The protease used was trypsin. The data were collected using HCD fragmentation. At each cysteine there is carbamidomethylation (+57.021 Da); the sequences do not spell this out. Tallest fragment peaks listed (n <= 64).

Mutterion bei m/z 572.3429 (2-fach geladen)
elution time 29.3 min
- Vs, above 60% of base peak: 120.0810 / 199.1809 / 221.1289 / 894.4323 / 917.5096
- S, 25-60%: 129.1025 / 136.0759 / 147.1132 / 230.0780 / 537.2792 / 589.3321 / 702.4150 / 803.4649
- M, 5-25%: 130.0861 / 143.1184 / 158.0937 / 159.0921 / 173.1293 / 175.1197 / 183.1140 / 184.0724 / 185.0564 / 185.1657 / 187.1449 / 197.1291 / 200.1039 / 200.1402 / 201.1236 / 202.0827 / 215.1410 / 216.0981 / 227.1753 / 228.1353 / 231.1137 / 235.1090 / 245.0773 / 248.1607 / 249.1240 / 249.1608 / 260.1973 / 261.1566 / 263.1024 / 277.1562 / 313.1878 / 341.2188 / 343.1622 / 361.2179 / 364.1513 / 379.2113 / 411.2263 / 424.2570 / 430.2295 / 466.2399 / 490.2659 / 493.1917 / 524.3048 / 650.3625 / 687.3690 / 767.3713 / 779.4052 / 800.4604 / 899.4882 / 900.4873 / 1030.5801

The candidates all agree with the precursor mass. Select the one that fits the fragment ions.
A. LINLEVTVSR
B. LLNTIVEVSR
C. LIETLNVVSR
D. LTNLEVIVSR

B, peptide LLNTIVEVSR.

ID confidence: 0.99
Ions assigned:
y1-NH3	158.09
y1	175.12
a2	199.18
b2	227.18
b3	341.22
y3	361.22
b4-H2O	424.26
y4	490.27
y5	589.33
y6	702.42
y7	803.46
y8-H2O	899.49
y8-NH3	900.49
y8	917.51
y9	1030.58
Likely also present: TFDEIASGFR (2+), giving b2 249.12, b3 364.15, y3 379.21, y4 466.24, b4 493.19, y5 537.28, y6 650.36, y7 779.41, y8 894.43